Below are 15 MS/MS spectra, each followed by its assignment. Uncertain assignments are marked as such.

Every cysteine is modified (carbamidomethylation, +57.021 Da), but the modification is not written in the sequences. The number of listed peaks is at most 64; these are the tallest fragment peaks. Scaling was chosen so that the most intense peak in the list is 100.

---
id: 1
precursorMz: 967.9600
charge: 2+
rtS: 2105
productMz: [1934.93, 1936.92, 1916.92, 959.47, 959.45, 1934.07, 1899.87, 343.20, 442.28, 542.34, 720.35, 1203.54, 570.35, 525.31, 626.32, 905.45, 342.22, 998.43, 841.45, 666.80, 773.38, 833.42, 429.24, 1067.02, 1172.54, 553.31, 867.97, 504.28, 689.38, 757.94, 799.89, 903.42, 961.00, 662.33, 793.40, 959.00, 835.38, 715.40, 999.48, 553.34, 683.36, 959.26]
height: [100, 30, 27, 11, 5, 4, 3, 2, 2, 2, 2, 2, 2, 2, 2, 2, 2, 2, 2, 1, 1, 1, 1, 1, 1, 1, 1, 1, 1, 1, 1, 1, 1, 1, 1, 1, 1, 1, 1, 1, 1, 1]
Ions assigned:
ion	m/z
y5	720.35
y6	835.38
y7	998.43
b3	343.20
b7-NH3	773.38
p-NH3(2+)	959.45
Candidate: QLTQVYGFYDECQRK
Posterior probability: 90%
Also possible: none
Monoisotopic mass: 1933.8992 Da

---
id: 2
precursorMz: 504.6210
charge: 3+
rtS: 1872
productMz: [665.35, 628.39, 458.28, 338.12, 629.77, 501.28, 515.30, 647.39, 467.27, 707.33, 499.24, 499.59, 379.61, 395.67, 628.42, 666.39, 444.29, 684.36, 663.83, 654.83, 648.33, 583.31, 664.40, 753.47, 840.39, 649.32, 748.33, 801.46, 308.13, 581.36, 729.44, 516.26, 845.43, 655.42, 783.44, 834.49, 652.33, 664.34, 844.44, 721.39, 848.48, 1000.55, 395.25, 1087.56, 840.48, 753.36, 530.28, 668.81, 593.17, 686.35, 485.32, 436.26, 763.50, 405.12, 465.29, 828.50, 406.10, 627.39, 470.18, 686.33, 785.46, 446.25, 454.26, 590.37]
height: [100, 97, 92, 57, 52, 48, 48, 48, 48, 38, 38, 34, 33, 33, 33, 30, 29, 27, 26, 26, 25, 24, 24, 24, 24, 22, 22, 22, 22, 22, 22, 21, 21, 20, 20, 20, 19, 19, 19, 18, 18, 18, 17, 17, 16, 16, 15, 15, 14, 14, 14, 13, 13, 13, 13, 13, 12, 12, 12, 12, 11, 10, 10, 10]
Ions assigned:
ion	m/z
y4	458.28
y5	515.30
y6	628.39
y7	729.44
y8	828.50
y9(2+)	465.29
b4	454.26
b5	583.31
b6	684.36
b7	783.44
b4-H2O	436.26
Candidate: EPKVETVTLGPSVR
Posterior probability: 99%
Also possible: none
Monoisotopic mass: 1510.8355 Da

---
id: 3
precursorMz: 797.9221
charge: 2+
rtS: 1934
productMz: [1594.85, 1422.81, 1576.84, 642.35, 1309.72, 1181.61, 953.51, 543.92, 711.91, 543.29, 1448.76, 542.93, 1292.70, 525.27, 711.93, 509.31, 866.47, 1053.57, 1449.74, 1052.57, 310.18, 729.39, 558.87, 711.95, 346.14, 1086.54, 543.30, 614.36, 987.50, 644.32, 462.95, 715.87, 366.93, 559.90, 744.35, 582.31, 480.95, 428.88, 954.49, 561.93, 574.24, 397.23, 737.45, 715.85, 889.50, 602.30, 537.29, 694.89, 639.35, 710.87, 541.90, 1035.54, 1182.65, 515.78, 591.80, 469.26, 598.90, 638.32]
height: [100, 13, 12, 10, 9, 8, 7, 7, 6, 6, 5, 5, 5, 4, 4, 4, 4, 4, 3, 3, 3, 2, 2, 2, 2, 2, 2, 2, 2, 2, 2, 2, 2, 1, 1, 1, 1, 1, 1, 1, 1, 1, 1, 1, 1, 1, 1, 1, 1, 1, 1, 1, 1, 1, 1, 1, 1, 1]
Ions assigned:
ion	m/z
y2	310.18
y4	509.31
y7	866.47
y8	953.51
y9	1052.57
y10	1181.61
y11	1309.72
y12	1422.81
y12(2+)	711.91
b5	543.29
b6	642.35
b7	729.39
b10	1086.54
b13	1448.76
y9-NH3	1035.54
y10-H2O(2+)	582.31
y11-NH3	1292.70
b5-H2O	525.27
b13-H2O(2+)	715.87
a6	614.36
p	1594.85
y9 iso1	1053.57
Candidate: GDLKEVSEEVAKYK
Posterior probability: 99%
Also possible: none
Monoisotopic mass: 1593.8250 Da

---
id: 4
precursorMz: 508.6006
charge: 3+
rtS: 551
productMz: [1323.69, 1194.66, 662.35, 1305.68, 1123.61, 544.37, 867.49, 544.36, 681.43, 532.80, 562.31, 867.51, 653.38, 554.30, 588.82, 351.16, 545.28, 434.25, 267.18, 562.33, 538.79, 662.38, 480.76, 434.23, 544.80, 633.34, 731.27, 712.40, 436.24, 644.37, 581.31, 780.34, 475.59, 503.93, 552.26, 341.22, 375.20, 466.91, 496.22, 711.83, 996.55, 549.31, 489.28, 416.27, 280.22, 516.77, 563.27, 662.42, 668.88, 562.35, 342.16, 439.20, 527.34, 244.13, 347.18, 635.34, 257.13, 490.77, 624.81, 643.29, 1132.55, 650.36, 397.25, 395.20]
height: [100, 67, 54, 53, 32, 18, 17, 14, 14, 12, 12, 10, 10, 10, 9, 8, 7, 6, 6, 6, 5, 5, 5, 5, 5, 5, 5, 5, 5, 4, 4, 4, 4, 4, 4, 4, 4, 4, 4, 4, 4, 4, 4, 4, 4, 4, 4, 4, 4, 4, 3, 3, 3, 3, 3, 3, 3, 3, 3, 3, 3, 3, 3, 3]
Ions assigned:
ion	m/z
y3	416.27
y4	544.36
y5	681.43
y5(2+)	341.22
y7	867.49
y7(2+)	434.25
y10	1123.61
y10(2+)	562.31
y11	1194.66
y12	1323.69
y12(2+)	662.35
y11-H2O(2+)	588.82
y12-H2O	1305.68
int GAQ	257.13
Candidate: TVEAGAQGEHKIQR
Posterior probability: 90%
Also possible: none
Monoisotopic mass: 1522.7852 Da

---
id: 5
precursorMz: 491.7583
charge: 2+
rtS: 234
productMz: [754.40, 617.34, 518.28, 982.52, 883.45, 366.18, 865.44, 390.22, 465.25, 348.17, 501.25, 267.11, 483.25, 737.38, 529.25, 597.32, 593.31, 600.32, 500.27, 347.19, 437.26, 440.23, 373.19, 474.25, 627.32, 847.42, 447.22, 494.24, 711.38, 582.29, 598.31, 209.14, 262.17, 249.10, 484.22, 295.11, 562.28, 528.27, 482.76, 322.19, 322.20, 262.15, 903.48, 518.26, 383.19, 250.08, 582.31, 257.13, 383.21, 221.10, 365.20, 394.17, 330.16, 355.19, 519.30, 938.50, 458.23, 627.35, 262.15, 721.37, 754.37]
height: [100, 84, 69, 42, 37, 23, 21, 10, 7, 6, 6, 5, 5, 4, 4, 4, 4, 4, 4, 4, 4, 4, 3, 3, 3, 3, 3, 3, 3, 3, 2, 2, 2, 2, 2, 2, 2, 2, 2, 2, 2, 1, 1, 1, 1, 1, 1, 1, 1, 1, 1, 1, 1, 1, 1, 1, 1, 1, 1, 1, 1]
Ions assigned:
ion	m/z
y2	262.15
y3	390.22
y4	518.28
y5	617.34
y6	754.40
y7	883.45
b3	366.18
b4	465.25
b5	593.31
b6	721.37
y3-NH3	373.19
y4-H2O	500.27
y4-NH3	501.25
y5-NH3	600.32
y6-NH3	737.38
y7-H2O	865.44
b3-H2O	348.17
a4	437.26
p-H2O(2+)	482.76
p-NH3(2+)	483.25
p	982.52
int EH-H2O	249.10
int EH	267.11
int HVQ	365.20
int EHVQ	494.24
Candidate: VEHVQQSR
Posterior probability: 99%
Also possible: none
Monoisotopic mass: 981.4992 Da

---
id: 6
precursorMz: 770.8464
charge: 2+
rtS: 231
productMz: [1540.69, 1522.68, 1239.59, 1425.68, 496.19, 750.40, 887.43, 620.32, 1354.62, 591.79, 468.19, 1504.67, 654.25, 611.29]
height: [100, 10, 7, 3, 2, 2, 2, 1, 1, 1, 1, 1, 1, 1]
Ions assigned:
ion	m/z
y9	887.43
y12(2+)	591.79
y13	1239.59
y14	1354.62
y15	1425.68
b5	496.19
b7	654.25
y13-H2O(2+)	611.29
a5	468.19
Candidate: DADGHGTHTSSTAAGR
Posterior probability: 90%
Also possible: none
Monoisotopic mass: 1539.6662 Da

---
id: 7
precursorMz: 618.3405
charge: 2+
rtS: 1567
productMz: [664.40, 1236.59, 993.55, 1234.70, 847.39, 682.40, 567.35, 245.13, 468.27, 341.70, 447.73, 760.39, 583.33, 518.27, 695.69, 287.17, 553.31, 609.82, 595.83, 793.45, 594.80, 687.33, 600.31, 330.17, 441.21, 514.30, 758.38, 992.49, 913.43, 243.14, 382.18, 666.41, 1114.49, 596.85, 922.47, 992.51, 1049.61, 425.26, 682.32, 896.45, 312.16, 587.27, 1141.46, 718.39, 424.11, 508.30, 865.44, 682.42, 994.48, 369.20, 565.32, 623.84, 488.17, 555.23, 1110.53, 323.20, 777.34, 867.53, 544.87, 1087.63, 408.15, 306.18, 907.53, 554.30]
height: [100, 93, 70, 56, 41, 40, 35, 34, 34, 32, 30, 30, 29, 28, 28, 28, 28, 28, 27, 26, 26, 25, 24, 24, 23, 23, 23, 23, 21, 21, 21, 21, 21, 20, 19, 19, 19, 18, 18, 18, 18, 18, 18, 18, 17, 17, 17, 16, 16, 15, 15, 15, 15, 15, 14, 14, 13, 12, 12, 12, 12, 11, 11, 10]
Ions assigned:
ion	m/z
y3	369.20
y4	468.27
y5	567.35
y6	664.40
y7	793.45
y9	993.55
b2	243.14
b3	330.17
b3-H2O	312.16
p-NH3(2+)	609.82
Candidate: IESLEPVVHGR
Posterior probability: 90%
Also possible: none
Monoisotopic mass: 1234.6670 Da

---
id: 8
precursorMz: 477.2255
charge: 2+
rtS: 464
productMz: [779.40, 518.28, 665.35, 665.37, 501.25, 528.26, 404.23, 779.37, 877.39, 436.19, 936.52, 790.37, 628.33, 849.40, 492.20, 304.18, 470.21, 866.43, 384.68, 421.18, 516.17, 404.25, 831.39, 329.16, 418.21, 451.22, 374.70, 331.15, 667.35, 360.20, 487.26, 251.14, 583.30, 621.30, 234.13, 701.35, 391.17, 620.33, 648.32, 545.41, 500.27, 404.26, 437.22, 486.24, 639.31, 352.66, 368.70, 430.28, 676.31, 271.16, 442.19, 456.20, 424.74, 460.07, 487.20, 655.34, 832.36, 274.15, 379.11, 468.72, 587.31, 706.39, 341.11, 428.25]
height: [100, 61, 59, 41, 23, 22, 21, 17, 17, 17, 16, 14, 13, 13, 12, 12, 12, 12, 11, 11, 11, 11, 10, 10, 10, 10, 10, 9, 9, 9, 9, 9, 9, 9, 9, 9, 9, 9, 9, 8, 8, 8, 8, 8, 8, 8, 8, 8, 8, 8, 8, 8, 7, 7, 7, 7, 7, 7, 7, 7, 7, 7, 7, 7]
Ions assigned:
ion	m/z
y3	404.23
y4	518.28
y5	665.35
y6	779.40
y7	866.43
b4	436.19
y4-H2O	500.27
y4-NH3	501.25
y5-NH3	648.32
y7-NH3	849.40
p-NH3(2+)	468.72
Candidate: SSNFNTQR
Posterior probability: 99%
Also possible: none
Monoisotopic mass: 952.4363 Da

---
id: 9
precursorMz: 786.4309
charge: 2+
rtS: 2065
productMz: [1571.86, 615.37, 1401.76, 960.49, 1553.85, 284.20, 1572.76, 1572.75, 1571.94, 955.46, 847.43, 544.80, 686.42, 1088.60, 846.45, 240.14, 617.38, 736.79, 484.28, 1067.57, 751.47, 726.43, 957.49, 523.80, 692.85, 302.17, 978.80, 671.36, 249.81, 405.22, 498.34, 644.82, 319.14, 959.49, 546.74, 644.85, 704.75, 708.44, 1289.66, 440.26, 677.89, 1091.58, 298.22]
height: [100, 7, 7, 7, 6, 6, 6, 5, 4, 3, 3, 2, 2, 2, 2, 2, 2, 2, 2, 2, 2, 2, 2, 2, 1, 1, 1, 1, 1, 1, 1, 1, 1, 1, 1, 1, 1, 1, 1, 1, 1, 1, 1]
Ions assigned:
ion	m/z
y5	615.37
y6	686.42
y7	846.45
y8	960.49
y9	1088.60
y9(2+)	544.80
y11(2+)	644.85
y12	1401.76
b3	284.20
b5	484.28
b7	726.43
b9	957.49
p	1571.86
Candidate: GLIAEKNCAPIMVR
Posterior probability: 90%
Also possible: none
Monoisotopic mass: 1570.8324 Da

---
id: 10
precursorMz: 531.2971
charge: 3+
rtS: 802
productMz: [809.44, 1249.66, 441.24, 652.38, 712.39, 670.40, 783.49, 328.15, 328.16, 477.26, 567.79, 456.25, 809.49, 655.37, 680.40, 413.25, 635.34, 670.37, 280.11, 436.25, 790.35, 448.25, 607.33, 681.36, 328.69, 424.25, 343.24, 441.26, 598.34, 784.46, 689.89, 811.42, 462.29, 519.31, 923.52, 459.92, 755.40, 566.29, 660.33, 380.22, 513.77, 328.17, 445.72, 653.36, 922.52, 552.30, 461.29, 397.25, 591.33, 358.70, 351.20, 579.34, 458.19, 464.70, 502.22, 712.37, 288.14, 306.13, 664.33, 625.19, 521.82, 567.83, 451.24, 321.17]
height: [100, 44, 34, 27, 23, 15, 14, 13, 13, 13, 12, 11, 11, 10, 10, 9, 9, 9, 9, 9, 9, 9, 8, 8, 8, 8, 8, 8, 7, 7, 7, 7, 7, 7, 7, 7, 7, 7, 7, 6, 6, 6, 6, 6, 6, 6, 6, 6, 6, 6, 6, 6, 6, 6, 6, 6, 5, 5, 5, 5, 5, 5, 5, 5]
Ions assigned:
ion	m/z
y4	461.29
y5	598.34
y6	655.37
y7	712.37
y8	809.44
y9	922.52
y12	1249.66
y13(3+)	459.92
b3	343.24
b6	670.37
y11-H2O(2+)	567.79
b5-NH3	552.30
b6-H2O	652.38
b6-NH3	653.36
y9 iso1	923.52
Candidate: TLKPETLPGGHKGEK
Posterior probability: 90%
Also possible: none
Monoisotopic mass: 1590.8730 Da

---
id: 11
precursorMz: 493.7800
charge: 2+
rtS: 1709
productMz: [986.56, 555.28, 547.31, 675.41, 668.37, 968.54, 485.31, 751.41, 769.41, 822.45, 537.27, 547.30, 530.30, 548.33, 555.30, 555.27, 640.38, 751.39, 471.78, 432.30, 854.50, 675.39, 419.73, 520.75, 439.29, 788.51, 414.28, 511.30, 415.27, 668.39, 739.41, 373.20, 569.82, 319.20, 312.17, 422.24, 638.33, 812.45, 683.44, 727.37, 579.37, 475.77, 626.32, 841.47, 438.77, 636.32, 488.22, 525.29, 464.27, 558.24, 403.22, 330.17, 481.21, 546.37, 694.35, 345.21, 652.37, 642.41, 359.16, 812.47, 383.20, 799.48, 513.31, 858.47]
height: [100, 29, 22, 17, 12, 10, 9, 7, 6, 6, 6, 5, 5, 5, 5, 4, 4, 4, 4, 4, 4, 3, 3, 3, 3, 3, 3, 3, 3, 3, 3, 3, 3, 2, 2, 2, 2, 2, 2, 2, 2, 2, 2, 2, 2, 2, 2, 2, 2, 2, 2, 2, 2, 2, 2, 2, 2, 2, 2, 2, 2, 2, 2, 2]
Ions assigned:
ion	m/z
y3	319.20
y5	547.31
y6	675.41
y7	788.51
b5	555.28
b6	668.37
b7	769.41
y4-H2O	414.28
b4-H2O	422.24
b5-H2O	537.27
b7-H2O	751.41
b8-H2O	822.45
a6	640.38
p	986.56
int DLT	330.17
Candidate: (-17.03)-QSLKDLTAK
Posterior probability: 98%
Also possible: none
Monoisotopic mass: 985.5444 Da

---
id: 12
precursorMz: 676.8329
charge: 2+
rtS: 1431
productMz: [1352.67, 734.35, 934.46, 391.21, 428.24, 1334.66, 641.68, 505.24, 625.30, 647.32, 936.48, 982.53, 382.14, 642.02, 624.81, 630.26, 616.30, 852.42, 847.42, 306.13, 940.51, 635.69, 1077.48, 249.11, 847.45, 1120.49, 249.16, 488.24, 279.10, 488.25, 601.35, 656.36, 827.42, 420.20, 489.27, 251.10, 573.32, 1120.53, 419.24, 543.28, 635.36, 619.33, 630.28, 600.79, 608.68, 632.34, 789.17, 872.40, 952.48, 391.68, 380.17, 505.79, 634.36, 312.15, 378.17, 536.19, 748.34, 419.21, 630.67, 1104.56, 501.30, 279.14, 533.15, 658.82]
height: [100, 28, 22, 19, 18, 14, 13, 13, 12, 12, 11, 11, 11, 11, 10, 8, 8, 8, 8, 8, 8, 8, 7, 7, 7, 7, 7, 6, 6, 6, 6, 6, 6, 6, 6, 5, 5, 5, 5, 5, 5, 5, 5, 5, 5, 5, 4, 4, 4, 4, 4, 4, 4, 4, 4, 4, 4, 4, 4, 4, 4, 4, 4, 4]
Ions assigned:
ion	m/z
y6	647.32
y7	734.35
y8	847.42
y9	934.46
y11	1104.56
b4	419.21
b11	1077.48
y6-NH3	630.28
Candidate: (-17.03)-QHGISISNDAATR
Posterior probability: 99%
Also possible: none
Monoisotopic mass: 1351.6480 Da

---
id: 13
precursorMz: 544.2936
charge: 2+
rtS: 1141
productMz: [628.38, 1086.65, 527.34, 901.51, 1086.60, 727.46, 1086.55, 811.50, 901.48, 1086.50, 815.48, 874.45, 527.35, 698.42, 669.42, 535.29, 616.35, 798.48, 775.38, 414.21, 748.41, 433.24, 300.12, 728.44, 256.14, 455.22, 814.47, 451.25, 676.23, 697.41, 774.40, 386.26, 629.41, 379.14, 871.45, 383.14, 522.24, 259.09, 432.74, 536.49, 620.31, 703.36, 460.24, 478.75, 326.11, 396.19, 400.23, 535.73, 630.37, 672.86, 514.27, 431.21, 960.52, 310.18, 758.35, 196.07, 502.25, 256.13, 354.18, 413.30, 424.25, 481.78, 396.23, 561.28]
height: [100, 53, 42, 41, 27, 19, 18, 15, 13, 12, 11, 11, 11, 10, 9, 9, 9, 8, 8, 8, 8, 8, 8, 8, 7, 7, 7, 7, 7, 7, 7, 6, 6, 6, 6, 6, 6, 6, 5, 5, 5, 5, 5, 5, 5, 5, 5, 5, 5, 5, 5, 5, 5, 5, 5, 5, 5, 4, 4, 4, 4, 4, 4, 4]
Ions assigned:
ion	m/z
y5	527.34
y6	628.38
y7	727.46
y8	814.47
y9	901.51
p-H2O(2+)	535.29
int TGP	256.13
Candidate: GESSVTGPVVR
Posterior probability: 99%
Also possible: none
Monoisotopic mass: 1086.5669 Da

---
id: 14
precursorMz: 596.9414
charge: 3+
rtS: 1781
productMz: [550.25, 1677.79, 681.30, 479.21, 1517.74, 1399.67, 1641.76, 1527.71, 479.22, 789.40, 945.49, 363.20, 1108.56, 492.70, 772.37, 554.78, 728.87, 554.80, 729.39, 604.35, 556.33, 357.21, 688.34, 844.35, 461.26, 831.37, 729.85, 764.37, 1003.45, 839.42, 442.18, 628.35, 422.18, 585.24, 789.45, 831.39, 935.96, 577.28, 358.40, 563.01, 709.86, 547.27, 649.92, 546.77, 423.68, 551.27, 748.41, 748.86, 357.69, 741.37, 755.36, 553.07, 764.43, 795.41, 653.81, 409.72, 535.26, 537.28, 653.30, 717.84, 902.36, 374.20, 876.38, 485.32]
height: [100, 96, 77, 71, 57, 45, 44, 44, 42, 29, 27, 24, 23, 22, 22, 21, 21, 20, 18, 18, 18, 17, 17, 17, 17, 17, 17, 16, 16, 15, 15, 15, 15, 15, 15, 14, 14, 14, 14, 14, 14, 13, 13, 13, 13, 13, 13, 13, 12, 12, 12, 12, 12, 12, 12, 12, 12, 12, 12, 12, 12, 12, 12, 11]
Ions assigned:
ion	m/z
y3	422.18
y4	479.21
y5	550.25
y6	681.30
y7	844.35
y13	1399.67
y15	1527.71
y15(2+)	764.37
y16	1641.76
b8	789.40
b10	945.49
b11	1108.56
b11(2+)	554.78
y8-H2O(2+)	442.18
y15-H2O(2+)	755.36
b7-H2O(2+)	357.69
b8-NH3	772.37
Candidate: FNAGDKVGVGYMAGSCR
Posterior probability: 99%
Also possible: none
Monoisotopic mass: 1787.8083 Da

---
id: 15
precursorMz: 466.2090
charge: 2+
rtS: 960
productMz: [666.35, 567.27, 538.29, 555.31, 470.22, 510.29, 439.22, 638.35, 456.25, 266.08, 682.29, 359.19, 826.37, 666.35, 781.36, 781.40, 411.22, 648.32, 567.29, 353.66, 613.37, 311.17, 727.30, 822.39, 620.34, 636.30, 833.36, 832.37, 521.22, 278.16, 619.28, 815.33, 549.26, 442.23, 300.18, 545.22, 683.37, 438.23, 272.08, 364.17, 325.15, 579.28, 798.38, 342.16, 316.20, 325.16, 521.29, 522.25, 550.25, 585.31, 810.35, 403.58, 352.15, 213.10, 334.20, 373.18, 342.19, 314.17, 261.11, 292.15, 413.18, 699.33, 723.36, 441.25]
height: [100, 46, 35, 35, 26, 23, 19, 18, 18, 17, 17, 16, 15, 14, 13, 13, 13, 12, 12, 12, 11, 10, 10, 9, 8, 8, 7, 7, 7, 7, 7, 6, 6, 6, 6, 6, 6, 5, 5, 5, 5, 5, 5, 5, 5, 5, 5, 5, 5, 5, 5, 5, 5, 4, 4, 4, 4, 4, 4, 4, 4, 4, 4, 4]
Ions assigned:
ion	m/z
y2	266.08
b5	538.29
b6	666.35
b7	826.37
y7-NH3	815.33
b6-H2O	648.32
b6-NH3(2+)	325.16
Candidate: VPHGFQCS
Posterior probability: 80%
Also possible: none

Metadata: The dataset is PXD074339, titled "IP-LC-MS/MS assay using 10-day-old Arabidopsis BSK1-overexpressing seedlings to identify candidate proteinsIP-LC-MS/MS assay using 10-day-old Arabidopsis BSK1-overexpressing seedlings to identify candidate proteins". The sample under study is from Arabidopsis thaliana. Experimental condition: material: seedlings; time: 10 days; extract: anti-GFP immunoprecipitation. Proteolytic enzyme: trypsin. Spectra were acquired by CID fragmentation; the instrument was timsTOF Pro.